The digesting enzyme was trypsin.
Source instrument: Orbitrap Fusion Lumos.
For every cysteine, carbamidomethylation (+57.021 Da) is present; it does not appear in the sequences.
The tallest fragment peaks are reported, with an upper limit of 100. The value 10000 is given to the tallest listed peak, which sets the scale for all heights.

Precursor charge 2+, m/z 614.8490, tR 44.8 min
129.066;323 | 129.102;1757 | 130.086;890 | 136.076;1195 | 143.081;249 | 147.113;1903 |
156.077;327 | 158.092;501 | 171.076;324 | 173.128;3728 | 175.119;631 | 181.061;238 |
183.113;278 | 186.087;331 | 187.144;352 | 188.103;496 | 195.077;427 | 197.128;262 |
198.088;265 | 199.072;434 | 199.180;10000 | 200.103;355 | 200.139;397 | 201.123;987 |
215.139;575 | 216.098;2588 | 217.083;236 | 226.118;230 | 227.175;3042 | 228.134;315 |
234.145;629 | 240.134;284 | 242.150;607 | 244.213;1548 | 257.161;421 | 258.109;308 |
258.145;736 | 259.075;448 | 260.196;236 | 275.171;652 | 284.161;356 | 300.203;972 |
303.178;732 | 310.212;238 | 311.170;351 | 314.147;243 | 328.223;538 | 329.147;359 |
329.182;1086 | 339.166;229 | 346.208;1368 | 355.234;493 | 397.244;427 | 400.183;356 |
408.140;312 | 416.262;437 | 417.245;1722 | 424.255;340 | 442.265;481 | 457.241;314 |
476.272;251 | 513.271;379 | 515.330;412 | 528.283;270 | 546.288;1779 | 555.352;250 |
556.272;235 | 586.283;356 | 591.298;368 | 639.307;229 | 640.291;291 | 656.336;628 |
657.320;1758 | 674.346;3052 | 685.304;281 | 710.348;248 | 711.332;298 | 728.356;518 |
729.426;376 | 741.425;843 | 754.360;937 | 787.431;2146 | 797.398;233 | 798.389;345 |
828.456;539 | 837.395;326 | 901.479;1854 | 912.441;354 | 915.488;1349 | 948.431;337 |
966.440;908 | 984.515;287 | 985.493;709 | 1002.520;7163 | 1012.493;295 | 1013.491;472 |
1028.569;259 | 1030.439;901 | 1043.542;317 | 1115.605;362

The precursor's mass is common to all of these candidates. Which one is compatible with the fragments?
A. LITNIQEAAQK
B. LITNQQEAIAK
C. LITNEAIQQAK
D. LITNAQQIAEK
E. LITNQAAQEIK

Chosen: A (LITNIQEAAQK).

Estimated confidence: almost certain, 99%
Peak labels: y1 147.11, y2 275.17, y3 346.21, y4 417.25, y5 546.29, y6 674.35, y7 787.43, y8 901.48, y9 1002.52, y10 1115.61, b2 227.18, b3 328.22, b4 442.27, b5 555.35, y1-H2O 129.10, y1-NH3 130.09, y2-H2O 257.16, y2-NH3 258.15, y3-NH3 329.18, y5-H2O 528.28, y6-H2O 656.34, y6-NH3 657.32, y9-H2O 984.52, y9-NH3 985.49, b3-H2O 310.21, b4-H2O 424.26, a2 199.18, internal AA 143.08, internal IT-CO 187.14, internal TN-CO 188.10, internal IT-H2O 197.13, internal TN-H2O 198.09, internal AQ 200.10, internal NI-CO 200.14, internal IT 215.14, internal TN 216.10, internal NI 228.13, internal IQ 242.15, internal QE 258.11, internal QEA 329.15, internal QEAA 400.18, internal TNIQ 457.24
Probably co-isolated: SIEM[Oxidation]YDEISK [z=2] - b2 201.12, y2 234.15, y4 476.27, y5 591.30, y6 754.36, y8 1030.44